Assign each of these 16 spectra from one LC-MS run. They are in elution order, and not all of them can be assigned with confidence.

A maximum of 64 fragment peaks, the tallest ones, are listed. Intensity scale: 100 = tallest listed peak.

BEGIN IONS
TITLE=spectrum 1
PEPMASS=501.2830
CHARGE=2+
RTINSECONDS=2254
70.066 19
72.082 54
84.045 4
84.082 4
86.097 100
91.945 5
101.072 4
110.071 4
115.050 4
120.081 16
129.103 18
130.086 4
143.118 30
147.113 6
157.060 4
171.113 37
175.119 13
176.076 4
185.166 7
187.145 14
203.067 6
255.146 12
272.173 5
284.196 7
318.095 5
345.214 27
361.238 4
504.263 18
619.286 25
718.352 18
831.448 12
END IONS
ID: VALVDTMPR
How sure: good, 90%
Also possible: none found
Monoisotopic mass: 1000.5376 Da
Intensity explained: 71%
Observed mass: 1000.551 Da
Fragment ions: 86.10 -> immonium L/I; 72.08 -> immonium V; 171.11 -> b2; 143.12 -> a2; 619.29 -> y5; 70.07 -> immonium P; 504.26 -> y4; 718.35 -> y6; 175.12 -> y1; 255.15 -> y2-NH3; 831.45 -> y7; 284.20 -> b3; 272.17 -> y2

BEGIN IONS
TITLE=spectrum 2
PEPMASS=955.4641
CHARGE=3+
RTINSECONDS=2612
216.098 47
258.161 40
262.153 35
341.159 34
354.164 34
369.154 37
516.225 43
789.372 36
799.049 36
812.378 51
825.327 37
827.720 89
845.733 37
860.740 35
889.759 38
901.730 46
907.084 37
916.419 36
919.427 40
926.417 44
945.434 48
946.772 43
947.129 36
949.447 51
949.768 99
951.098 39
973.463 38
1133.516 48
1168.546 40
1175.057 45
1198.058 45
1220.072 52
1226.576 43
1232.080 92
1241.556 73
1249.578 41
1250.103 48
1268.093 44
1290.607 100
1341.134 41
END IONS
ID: no peptide assigned
Observed mass: 2863.370 Da

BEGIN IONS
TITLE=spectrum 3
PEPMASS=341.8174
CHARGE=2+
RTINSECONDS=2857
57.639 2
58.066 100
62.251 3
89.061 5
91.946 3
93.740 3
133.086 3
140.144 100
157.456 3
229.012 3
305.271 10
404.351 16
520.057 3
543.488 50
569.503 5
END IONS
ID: no reliable match
Observed mass: 681.620 Da

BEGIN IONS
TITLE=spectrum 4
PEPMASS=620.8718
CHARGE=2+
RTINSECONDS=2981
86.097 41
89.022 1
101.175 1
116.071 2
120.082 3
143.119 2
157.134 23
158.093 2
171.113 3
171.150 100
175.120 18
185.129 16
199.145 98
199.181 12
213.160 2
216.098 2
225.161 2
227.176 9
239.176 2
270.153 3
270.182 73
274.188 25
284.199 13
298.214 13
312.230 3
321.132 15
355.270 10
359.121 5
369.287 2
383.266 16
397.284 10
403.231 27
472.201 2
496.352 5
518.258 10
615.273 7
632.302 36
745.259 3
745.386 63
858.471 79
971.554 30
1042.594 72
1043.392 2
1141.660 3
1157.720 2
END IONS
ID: VALVLQAQKDR
How sure: speculative, 35%
Also possible: other, fair, 65%
Observed mass: 1239.729 Da
Fragment ions: 858.47 -> y7; 745.39 -> y6; 86.10 -> immonium L/I; 175.12 -> y1; 383.27 -> b4; 284.20 -> b3; 355.27 -> a4; 397.28 -> int(ALVL); 496.35 -> b5; 171.11 -> b2; 1141.66 -> y10; 158.09 -> y1-NH3; 143.12 -> a2

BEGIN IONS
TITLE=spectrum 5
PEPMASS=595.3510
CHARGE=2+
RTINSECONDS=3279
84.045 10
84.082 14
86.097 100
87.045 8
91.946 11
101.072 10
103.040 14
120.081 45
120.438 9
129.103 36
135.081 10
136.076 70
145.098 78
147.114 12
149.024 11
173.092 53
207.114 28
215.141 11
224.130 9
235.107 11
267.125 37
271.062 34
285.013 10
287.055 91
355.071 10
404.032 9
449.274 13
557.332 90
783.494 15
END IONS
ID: TASFLIPALEK
How sure: tentative, 60%
Also possible: other, tentative, 40%
Observed mass: 1188.687 Da
Fragment ions: 86.10 -> immonium L/I; 557.33 -> y5; 145.10 -> a2; 173.09 -> b2; 120.08 -> immonium F; 129.10 -> y1-H2O; 207.11 -> int(SF-CO); 783.49 -> y7; 84.08 -> immonium K-NH3; 147.11 -> y1; 235.11 -> int(SF); 84.05 -> immonium E-H2O

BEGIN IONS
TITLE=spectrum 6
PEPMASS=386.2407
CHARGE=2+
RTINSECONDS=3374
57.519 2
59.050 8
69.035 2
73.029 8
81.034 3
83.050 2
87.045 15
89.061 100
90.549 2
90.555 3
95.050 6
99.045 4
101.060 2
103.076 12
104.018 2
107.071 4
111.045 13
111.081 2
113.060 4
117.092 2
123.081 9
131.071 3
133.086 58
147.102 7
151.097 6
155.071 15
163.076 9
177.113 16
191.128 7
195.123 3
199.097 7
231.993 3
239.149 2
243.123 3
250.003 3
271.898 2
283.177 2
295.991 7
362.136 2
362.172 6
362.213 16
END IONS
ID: no confident match
Observed mass: 770.467 Da

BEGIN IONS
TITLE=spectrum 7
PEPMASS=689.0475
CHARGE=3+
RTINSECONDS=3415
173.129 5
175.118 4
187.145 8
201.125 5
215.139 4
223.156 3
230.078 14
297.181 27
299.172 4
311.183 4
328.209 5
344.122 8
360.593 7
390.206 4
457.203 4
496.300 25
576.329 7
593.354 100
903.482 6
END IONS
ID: unknown
Observed mass: 2064.121 Da

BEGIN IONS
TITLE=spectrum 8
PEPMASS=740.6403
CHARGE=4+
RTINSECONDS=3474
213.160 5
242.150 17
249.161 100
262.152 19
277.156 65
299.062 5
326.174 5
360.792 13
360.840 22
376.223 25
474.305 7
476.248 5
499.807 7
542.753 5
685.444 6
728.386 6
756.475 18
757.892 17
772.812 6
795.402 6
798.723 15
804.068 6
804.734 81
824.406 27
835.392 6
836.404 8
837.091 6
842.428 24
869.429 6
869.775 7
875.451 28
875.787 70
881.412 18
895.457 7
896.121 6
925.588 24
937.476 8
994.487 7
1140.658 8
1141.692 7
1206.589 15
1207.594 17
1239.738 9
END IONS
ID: unidentified
Observed mass: 2958.532 Da

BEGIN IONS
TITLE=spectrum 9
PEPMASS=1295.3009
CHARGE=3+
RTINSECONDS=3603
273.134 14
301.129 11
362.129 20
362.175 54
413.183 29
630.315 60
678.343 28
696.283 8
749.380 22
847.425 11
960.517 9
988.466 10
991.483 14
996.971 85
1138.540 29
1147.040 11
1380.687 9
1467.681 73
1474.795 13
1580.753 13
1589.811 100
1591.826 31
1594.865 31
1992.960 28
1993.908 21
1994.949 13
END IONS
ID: no reliable match
Observed mass: 3882.881 Da

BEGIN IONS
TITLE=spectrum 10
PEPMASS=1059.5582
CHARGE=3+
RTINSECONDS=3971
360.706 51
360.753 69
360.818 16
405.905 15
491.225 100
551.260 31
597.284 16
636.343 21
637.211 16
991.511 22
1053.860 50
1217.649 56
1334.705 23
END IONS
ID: unassigned
Observed mass: 3175.653 Da

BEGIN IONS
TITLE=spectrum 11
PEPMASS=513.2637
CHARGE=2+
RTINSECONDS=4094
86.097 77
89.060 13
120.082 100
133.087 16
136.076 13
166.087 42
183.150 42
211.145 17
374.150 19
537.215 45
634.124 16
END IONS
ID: MNQYIPIF
How sure: fair, 70%
Also possible: other, speculative, 30%
Observed mass: 1024.513 Da
Fragment ions: 120.08 -> immonium F; 86.10 -> immonium L/I; 537.22 -> b4; 166.09 -> y1; 183.15 -> int(IP-CO); 374.15 -> b3; 211.15 -> int(IP); 136.08 -> immonium Y

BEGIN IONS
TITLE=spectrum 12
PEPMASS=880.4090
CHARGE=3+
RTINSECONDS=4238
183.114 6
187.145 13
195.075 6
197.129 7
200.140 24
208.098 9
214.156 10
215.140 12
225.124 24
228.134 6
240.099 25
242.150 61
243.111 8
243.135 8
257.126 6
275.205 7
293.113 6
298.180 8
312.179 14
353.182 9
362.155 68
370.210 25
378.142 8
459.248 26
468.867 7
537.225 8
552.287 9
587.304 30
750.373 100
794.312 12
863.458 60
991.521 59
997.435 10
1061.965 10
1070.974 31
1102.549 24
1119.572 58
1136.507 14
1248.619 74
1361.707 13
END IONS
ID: unknown
Observed mass: 2638.205 Da

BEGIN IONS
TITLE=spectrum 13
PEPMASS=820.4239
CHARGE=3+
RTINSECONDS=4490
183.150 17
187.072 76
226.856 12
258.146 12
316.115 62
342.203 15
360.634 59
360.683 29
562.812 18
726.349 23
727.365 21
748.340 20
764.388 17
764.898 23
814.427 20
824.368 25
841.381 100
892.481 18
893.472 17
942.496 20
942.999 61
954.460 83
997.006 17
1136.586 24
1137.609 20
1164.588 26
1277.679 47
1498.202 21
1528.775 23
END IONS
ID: unassigned
Observed mass: 2458.250 Da

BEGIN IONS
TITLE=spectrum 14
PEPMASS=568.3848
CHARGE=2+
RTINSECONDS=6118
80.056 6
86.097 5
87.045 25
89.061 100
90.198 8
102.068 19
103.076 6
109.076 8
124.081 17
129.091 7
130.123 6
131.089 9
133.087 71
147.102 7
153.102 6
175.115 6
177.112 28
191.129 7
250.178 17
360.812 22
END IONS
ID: none found
Observed mass: 1134.755 Da

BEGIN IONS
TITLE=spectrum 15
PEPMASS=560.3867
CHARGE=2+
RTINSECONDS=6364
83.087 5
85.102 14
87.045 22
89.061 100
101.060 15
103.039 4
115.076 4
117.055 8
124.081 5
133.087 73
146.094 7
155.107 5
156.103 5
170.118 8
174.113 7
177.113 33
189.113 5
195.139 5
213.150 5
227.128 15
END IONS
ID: no confident match
Observed mass: 1118.759 Da

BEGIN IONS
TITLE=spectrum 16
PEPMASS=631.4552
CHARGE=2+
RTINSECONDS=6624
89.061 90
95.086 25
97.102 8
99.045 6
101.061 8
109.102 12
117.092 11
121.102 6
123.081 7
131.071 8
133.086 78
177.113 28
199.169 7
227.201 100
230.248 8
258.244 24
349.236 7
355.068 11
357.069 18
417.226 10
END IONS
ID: none found
Observed mass: 1260.896 Da

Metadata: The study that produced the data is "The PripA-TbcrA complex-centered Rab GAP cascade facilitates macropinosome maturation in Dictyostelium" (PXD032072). The analysed material came from Dictyostelium discoideum. Protease: trypsin. Acquisition: HCD on Q Exactive.